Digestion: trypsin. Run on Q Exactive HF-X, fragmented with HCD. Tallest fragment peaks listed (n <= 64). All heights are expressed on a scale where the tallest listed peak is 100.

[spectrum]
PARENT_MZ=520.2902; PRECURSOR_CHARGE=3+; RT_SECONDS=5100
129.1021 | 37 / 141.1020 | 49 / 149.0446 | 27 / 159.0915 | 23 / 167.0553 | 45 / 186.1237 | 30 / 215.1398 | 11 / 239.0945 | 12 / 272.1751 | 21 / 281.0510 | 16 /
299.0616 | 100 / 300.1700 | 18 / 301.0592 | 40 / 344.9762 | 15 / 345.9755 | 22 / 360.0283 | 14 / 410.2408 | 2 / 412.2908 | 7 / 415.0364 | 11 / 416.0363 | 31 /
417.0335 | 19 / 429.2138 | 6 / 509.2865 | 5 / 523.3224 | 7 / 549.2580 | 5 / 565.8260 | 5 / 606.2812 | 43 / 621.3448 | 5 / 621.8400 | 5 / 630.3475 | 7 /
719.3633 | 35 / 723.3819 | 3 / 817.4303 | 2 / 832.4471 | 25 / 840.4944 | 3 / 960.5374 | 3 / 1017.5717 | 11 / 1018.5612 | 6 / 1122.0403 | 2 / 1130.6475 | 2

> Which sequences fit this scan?
1) LWEIGKIIGGMWR	0.99

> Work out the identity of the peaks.
imm W 159.0915, a2+ 272.1751, b2+ 300.1700, IGKI internal 412.2908, b3+ 429.2138, y9++ 509.2865, y4+ 549.2580, y10++ 565.8260, y5+ 606.2812, y11-H2O++ 621.3448, y11-NH3++ 621.8400, y11++ 630.3475, y6+ 719.3633, y12++ 723.3819, y7+ 832.4471, b7+ 840.4944, y8+ 960.5374, y9+ 1017.5717, y10+ 1130.6475

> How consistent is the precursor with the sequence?
Calc. m/z 520.2903, error -0.1 ppm.